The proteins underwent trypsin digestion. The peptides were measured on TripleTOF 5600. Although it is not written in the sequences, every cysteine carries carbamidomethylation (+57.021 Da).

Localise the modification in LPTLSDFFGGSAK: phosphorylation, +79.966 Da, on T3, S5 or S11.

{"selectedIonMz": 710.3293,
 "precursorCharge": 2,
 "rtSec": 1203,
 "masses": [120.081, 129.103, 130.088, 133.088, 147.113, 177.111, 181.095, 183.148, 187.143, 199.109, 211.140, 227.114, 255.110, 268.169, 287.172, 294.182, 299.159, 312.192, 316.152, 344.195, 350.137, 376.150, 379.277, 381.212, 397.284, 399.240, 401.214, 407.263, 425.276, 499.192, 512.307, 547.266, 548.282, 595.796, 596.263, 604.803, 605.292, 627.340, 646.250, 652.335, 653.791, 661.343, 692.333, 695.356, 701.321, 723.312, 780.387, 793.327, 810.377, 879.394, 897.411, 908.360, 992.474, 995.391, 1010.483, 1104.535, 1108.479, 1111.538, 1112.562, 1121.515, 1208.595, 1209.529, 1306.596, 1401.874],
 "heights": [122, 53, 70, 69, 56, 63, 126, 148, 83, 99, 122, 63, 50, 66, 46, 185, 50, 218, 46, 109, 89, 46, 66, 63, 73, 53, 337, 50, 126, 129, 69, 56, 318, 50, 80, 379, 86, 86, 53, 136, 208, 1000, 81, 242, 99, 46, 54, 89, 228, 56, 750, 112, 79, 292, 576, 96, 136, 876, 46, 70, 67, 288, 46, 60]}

The site of modification is S11; the peptide is LPTLSDFFGGS(+79.97)AK. S11 accounts for y5+ at 499.192, y7+ at 793.327 and y8+ at 908.360, which S5 cannot do. Localization to S11 is in line with b3+ at 312.192, y9+ at 995.391 and y10+ at 1108.479; localization to T3 is not.

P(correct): 0.99
Labelled peaks: 147.11: y1+ +K | 499.19: y5+ | 646.25: y6+ +F | 793.33: y7+ +F | 908.36: y8+ +D | 995.39: y9+ +S | 1108.48: y10+ +L | 1209.53: y11+ +T | 1306.60: y12+ +P | 653.79: y12++ | 312.19: b3+ +LPT | 425.28: b4+ +L | 512.31: b5+ +S | 627.34: b6+ +D | 129.10: y1-H2O+ | 130.09: y1-NH3+ | 287.17: y3-H3PO4+ | 344.20: y4-H3PO4+ | 401.21: y5-H3PO4+ | 548.28: y6-H3PO4+ | 695.36: y7-H3PO4+ | 810.38: y8-H3PO4+ | 897.41: y9-H3PO4+ | 1010.48: y10-H3PO4+ | 1111.54: y11-H3PO4+ | 596.26: y11-H2O++ | 1208.60: y12-H3PO4+ | 604.80: y12-H3PO4++ | 294.18: b3-H2O+ | 407.26: b4-H2O+ | 1104.54: b11-H3PO4+ | 183.15: a2+ | 397.28: a4+ | 661.34: precursor-H3PO4++ | 701.32: precursor-H2O++ | 199.11: PT internal | 316.15: LSD internal | 350.14: SDF internal | 120.08: imm(F)